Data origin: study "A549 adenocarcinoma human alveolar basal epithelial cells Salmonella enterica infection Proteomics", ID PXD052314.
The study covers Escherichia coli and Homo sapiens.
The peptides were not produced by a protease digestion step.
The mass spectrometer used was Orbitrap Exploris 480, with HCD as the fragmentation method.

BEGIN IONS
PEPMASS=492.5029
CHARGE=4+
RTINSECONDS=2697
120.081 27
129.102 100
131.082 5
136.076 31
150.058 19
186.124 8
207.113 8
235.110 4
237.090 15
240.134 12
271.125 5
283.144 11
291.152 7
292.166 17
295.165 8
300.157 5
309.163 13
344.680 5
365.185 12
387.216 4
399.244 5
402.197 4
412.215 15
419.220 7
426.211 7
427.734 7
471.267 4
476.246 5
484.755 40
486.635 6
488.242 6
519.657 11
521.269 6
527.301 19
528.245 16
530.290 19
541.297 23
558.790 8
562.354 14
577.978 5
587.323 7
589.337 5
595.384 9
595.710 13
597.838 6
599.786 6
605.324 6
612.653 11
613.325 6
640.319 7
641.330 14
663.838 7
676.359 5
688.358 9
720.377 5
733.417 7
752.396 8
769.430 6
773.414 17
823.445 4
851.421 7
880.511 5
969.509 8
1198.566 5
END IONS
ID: MRNKSAYFAEKLYKSM (high)
Calculated monoisotopic mass: 1965.9805 Da
Precursor mass error: +1.0 ppm
Share of listed intensity explained: 41%
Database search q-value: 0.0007
Protein match: Annexin A4 (ANXA4, P09525)
Protein's organism: Homo sapiens
Measured neutral mass: 1965.982 Da
Residues the ladder does not order: R2-N3
Peaks accounted for: y1 150.06 | y2 237.09 | y3 365.19 | y4 528.25 | y5 641.33 | y6 769.43 | y7³⁺ 300.16 | y8 969.51 | y9²⁺ 558.79 | y10²⁺ 640.32 | y15³⁺ 612.65 | b3 402.20 | b4 530.29 | b5²⁺ 309.16 | b6 688.36 | b6²⁺ 344.68 | b7 851.42 | b7²⁺ 426.21 | b10 1198.57 | b10²⁺ 599.79 | b11²⁺ 663.84 | b12²⁺ 720.38 | y6-NH3 752.40 | y8-H2O²⁺ 476.25 | b2-NH3 271.13 | precursor-NH3⁴⁺ 488.24 | RNK internal 399.24 | immonium F 120.08 | immonium Y 136.08